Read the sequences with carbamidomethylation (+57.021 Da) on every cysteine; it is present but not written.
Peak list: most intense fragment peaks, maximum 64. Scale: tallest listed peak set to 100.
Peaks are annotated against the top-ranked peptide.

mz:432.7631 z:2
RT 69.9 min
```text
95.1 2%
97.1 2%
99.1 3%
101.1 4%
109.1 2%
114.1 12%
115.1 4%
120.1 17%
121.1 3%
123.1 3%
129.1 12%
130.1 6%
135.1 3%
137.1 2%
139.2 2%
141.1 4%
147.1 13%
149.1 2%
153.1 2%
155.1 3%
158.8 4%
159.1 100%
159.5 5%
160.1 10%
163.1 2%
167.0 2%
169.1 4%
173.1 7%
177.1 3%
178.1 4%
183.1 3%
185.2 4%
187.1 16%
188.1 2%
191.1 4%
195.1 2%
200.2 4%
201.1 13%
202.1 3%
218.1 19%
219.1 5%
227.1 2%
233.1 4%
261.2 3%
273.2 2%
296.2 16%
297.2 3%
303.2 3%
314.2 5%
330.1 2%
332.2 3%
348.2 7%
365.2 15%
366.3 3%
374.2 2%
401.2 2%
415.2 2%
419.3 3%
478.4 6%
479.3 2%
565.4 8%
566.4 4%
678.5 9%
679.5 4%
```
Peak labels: 147.1 y1 +K, 218.1 y2 +A, 365.2 y3 +F, 478.4 y4 +L, 565.4 y5 +S, 678.5 y6 +I, 187.1 b2 +SV, 129.1 y1-H2O, 200.2 y2-H2O, 201.1 y2-NH3, 348.2 y3-NH3, 169.1 b2-H2O, 159.1 a2, 120.1 imm. F, 366.3 y3 M+1, 479.3 y4 M+1, 679.5 y6 M+1
Proposed sequence: SVISLFAK
Probability: 50%
Lower-ranked matches: SVLSLFAK (50%)
Observed mass: 863.512 Da

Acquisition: The sample was digested using trypsin. Fragmentation: HCD. Fragment tolerance: 0.5 m/z.